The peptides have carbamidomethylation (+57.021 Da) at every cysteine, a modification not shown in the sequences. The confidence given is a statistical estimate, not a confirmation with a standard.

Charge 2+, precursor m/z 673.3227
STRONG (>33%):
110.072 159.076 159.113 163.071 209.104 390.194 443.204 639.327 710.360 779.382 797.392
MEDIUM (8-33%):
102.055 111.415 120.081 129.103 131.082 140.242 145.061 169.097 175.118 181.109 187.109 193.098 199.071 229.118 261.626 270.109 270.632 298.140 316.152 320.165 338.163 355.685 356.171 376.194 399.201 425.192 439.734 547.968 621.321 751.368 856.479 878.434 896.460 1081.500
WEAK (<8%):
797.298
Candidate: HAFSPVASVESASG - 99%
Mods: none | Mass error: -0.1 ppm | Share of listed intensity explained: 79% | Backbone bonds with an ion: 8 of 13 | Protein match: Alpha-2-HS-glycoprotein (Ahsg, P24090) | Location: 306-319 | Peptide ends: one end was not made by the enzyme | Residues the ladder does not order: H1-A2, P5-V6, E10-A12, S13-G14
Annotation: 102.055 (immonium E) | 110.072 (immonium H) | 120.081 (immonium F) | 131.082 (int(AS-CO)) | 145.061 (y2-H2O) | 159.076 (int(AS)) | 159.113 (int(SV-CO)) | 163.071 (y2) | 169.097 (int(SV-H2O)) | 181.109 (a2) | 187.109 (int(SV)) | 209.104 (b2) | 229.118 (int(VE)) | 298.140 (int(SVE-H2O)) | 316.152 (int(SVE)) | 338.163 (b3-H2O) | 355.685 (b7^2) | 356.171 (b3) | 390.194 (b8-H2O^2) | 399.201 (b8^2) | 425.192 (b4-H2O) | 439.734 (b9-H2O^2) | 443.204 (b4) | 621.321 (b6-H2O) | 639.327 (b6) | 710.360 (b7) | 779.382 (b8-H2O) | 797.392 (b8) | 896.460 (b9)

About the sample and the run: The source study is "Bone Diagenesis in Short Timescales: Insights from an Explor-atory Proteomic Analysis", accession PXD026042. Species: Rattus rattus. Digestion: trypsin. The instrument in this experiment was Q Exactive HF.